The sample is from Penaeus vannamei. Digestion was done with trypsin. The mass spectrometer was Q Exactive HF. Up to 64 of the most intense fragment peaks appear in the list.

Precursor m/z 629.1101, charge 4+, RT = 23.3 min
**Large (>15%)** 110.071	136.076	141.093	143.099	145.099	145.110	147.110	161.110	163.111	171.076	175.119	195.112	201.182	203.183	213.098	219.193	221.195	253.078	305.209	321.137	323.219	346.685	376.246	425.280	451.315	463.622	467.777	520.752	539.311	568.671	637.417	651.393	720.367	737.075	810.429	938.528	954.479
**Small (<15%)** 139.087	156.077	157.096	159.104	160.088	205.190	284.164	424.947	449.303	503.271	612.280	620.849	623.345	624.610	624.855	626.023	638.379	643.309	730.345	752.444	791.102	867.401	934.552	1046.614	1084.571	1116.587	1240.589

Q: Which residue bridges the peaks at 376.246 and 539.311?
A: The residue matching the gap of 163.065 is tyrosine (Y), residue mass 163.063.

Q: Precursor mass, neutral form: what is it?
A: The expression (m/z − 1.00728) × 4 evaluates to 2512.411 Da.

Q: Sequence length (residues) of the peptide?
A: The peptide has 14 residues.

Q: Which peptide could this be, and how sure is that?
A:
#1 [+304.2054]-AYVGDTVDDK[+304.2054]PHK[+304.2054]R: 99%

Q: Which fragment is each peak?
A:
110.07  imm. H
136.08  imm. Y
175.12  y1
376.25  b1
425.28  y5+++
463.62  y6+++
539.31  b2
568.67  y9+++
624.61  precursor-H2O++++
624.86  precursor-NH3++++
626.02  y11+++
637.42  y5++
638.38  b3
752.44  y7++
810.43  b5
938.53  y11++
1240.59  b9

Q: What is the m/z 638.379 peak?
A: m/z 638.379, ion b3, the first 3 residues (AYV), charge 1+.

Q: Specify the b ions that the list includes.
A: b1, b2, b3, b5 and b9.

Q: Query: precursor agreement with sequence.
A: Compared with the calculated m/z (629.1114), the error amounts to -2.1 ppm.